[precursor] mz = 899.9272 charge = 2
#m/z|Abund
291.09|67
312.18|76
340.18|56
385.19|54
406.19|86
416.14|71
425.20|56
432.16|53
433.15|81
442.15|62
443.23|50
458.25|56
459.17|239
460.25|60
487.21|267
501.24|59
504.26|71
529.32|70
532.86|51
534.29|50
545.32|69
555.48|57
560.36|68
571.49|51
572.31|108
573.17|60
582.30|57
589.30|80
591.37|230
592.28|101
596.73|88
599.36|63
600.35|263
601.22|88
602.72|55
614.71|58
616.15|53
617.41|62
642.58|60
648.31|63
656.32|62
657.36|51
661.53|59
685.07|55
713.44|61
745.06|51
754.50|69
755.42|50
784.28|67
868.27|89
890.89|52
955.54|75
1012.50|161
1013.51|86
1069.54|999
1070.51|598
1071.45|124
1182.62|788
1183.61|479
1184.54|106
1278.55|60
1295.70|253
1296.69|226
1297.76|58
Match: ANGGGFIIGGSNYGQGSSR
Posterior probability: 99%
Modified residues: none; Formula: C75H115N25O27; Monoisotopic mass: 1797.8394 Da; Precursor error: +0.2 ppm; Protein match: Aconitate hydratase (Ccel_2176, B8I485); Position in protein: 517-535; Organism: Ruminiclostridium cellulolyticum
Fragment assignments: b5-NH3 (340.18), y4 (406.19), b6-NH3 (487.21), b6 (504.26), y5 (534.29), a7 (589.30), y6 (591.37), y6 13C (592.28), b7-H2O (599.36), b7-NH3 (600.35), b7-NH3 13C (601.22), b7 (617.41), b8-NH3 (713.44), y7 (754.50), y8 (868.27), y9 (955.54), y10 (1012.50), y10 13C (1013.51), y11 (1069.54), y11 13C (1070.51), y12 (1182.62), y12 13C (1183.61), y13 (1295.70), y13 13C (1296.69)

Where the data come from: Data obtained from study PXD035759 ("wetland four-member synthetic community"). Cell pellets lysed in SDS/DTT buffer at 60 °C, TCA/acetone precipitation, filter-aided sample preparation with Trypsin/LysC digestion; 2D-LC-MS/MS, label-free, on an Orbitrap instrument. Sample conditions: organism: Ruminiclostridium cellulolyticum + Desulfovibrio vulgaris + Methanospirillum hungatei + Methanosaeta concilii; strain: H10 + Hildenborough + JF-1 + GP6; material: cells (quad-culture cell pellet); medium: modified VM medium with 10 g/L cellulose. Enzymatic digestion was performed using trypsin. Fragmentation: HCD; instrument: LTQ Orbitrap Elite. Fragment m/z values are accurate only to about 0.5.